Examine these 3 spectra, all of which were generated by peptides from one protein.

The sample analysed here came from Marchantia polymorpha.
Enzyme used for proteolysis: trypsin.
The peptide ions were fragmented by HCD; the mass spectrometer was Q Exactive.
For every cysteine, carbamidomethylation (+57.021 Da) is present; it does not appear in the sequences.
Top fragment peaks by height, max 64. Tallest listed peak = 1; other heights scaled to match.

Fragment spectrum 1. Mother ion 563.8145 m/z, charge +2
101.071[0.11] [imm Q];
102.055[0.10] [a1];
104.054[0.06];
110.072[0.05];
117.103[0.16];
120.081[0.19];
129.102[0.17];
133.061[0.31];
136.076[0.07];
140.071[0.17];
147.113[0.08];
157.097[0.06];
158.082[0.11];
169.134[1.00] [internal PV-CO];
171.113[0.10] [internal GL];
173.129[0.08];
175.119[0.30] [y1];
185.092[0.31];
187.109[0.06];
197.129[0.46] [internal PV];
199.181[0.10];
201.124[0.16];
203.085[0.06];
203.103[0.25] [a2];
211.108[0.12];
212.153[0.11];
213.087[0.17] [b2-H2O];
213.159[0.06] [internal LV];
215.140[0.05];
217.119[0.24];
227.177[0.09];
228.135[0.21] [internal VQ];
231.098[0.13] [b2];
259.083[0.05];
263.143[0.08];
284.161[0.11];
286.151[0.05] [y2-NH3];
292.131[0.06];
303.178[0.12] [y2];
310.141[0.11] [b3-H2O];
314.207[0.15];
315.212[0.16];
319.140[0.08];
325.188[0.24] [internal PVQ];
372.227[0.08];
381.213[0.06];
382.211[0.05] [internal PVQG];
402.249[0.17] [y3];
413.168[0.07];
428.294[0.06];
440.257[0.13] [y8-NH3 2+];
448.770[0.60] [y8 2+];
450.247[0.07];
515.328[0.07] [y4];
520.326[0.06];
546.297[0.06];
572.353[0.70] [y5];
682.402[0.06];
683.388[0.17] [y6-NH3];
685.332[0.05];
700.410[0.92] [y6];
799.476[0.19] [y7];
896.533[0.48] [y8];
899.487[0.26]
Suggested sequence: ETPVQGLVQR
Certainty: 99%

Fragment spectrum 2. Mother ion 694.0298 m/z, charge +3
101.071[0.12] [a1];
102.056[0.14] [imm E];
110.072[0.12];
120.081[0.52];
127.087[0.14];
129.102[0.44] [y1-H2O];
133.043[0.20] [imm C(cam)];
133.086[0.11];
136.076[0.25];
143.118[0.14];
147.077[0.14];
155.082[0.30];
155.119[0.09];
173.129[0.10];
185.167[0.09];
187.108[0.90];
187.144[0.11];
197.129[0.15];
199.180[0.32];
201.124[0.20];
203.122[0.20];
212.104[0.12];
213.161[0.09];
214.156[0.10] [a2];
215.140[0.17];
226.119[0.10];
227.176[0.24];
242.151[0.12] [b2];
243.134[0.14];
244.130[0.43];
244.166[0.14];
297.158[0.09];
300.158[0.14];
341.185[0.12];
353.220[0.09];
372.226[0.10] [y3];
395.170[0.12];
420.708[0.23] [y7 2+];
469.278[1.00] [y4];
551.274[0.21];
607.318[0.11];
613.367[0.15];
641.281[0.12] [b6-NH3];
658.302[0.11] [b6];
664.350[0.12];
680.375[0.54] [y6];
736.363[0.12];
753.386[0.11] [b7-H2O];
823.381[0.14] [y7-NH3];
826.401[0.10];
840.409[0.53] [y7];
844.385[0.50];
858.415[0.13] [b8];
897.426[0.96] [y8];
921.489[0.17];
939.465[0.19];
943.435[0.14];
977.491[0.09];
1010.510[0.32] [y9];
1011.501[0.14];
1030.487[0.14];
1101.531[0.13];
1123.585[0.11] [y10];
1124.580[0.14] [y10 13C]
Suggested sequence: QLSAEELSVLLGCPNPPQK
Certainty: 99%

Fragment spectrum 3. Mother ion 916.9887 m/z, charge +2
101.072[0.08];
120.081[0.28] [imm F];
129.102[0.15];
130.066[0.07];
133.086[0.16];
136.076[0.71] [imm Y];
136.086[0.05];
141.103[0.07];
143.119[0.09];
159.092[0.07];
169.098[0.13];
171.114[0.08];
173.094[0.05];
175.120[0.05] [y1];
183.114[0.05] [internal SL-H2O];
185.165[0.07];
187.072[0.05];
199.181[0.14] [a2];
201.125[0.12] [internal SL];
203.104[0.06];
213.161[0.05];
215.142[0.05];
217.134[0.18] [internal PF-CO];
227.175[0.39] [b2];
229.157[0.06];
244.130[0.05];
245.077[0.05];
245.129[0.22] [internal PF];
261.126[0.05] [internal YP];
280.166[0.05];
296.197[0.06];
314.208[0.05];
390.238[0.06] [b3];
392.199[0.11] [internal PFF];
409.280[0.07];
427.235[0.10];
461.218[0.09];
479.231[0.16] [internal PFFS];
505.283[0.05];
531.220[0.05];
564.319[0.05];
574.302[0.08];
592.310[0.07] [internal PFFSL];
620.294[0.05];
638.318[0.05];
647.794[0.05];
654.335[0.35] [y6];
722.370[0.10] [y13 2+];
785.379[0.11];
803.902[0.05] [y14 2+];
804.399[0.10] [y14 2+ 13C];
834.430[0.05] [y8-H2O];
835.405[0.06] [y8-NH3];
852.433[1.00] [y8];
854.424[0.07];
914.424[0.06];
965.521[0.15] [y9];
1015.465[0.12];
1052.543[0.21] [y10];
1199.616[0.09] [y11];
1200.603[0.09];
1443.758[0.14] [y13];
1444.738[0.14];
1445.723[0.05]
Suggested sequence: LLYPFFSLPTPGPNNR
Certainty: 99%

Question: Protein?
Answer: Uncharacterized protein (AXG93_3384s1030, A0A176WEW8).

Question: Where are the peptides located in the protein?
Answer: ETPVQGLVQR (290-299), QLSAEELSVLLGCPNPPQK (711-729), LLYPFFSLPTPGPNNR (837-852).

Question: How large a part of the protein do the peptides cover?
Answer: 45 of its 1279 residues (4%).